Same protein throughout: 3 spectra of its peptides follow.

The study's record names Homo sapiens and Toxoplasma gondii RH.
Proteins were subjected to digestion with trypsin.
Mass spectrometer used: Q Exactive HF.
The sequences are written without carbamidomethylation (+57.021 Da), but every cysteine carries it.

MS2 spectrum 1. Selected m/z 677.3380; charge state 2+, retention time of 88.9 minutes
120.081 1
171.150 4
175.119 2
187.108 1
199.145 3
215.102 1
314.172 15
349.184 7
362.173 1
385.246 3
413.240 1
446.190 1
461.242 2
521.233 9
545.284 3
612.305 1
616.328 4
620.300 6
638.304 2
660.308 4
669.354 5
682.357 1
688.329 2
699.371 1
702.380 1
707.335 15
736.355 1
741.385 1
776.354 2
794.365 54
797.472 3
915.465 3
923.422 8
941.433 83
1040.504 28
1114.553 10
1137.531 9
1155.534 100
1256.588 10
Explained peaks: 1155.534 is y11, 941.433 is y9, 794.365 is y8, 1040.504 is y10, 314.172 is b3, 707.335 is y7, 521.233 is y5, 923.422 is y9-H2O, 349.184 is y3, 620.300 is y6, 171.150 is a2, 385.246 is a4, 199.145 is b2, 776.354 is y8-H2O, 175.119 is y1, 461.242 is internal VDVF, 362.173 is internal DVF, 120.081 is immonium F, 187.108 is internal SV, 215.102 is internal VD, 413.240 is b4
Ranking:
* VVDVFSSVGDSSR | very strong

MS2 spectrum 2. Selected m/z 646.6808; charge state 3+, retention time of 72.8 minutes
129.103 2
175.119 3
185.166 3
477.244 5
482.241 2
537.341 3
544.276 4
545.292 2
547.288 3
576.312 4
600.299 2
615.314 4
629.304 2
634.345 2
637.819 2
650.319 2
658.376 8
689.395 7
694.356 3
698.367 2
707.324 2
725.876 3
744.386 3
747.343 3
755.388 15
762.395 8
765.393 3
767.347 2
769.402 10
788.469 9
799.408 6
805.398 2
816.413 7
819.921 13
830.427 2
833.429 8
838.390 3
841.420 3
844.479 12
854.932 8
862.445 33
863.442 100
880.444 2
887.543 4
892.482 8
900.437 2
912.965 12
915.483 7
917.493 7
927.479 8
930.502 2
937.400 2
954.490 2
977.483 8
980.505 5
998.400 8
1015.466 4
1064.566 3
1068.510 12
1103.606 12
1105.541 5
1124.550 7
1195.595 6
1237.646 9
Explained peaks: 863.442 is y16(2+), 755.388 is y6-H2O, 819.921 is y15(2+), 912.965 is y17(2+), 769.402 is y14(2+), 1237.646 is y11, 854.932 is y16-NH3(2+), 658.376 is y5, 927.479 is y8, 725.876 is y13(2+), 185.166 is a2, 175.119 is y1, 545.292 is b6, 830.427 is y7
Ranking:
* LVSTSGRPVNPGDICPIR | very strong

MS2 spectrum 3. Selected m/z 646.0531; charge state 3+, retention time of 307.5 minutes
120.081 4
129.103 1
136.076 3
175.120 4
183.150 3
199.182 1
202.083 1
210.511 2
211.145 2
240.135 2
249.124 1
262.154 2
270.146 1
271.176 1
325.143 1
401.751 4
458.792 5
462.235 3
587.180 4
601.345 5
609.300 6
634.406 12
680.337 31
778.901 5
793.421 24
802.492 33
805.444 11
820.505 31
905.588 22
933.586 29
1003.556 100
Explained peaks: 1003.556 is y9, 802.492 is b8-H2O, 680.337 is y6, 820.505 is b8, 933.586 is b9, 793.421 is y7, 634.406 is b6, 609.300 is y5, 458.792 is b9-NH3(2+), 120.081 is immonium F, 175.120 is y1, 401.751 is b8-H2O(2+), 462.235 is y4, 183.150 is internal LP-CO, 211.145 is internal LP, 262.154 is y2
Ranking:
* LRPPVAVSLPLLAFAESR | very strong

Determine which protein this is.
WD domain, G-beta repeat-containing protein (BN1205_057850, B9QJ70, Toxoplasma gondii).

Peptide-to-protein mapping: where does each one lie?
LVSTSGRPVNPGDICPIR (4-21), VVDVFSSVGDSSR (373-385), LRPPVAVSLPLLAFAESR (709-726).

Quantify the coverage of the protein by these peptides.
Of the 816 residues in the protein, the peptides cover 49, or 6%.